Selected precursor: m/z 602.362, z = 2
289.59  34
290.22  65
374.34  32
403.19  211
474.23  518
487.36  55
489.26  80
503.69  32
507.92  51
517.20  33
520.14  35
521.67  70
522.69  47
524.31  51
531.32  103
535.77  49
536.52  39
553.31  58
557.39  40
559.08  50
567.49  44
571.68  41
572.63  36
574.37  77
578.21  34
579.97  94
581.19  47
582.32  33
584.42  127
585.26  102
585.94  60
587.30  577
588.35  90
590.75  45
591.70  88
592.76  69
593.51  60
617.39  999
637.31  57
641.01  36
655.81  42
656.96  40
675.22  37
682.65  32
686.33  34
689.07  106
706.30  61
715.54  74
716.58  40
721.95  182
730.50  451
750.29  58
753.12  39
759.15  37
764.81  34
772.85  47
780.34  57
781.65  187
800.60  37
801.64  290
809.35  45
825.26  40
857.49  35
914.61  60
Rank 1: (+43.01)-VFIALPPLYK
Probability: 0.90
Mods: carbamylation on the N-terminus
Theoretical neutral mass: 1202.7063 Da
Share of listed intensity explained: 55%
Cleavages seen: 6 of 9
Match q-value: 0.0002
Source protein: DNA topoisomerase 4 subunit B (parE, Q59192)
Species: Bacillus subtilis
Measured neutral mass: 1202.709 Da
Ions assigned: 617.39 (y5), 730.50 (y6), 801.64 (y7), 914.61 (y8), 531.32 (y9 2+), 290.22 (b2), 403.19 (b3), 474.23 (b4), 587.30 (b5), 781.65 (b7), 588.35 (b5 13C)

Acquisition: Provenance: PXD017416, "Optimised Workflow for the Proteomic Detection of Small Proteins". Species sampled: Bacillus subtilis subsp. subtilis str. 168. The sample: strain: 168 trp+; material: cells; extract: Lys-C digest; method: LTQ Orbitrap Elite, CID. These are CID spectra. Fragment tolerance: 0.5 m/z.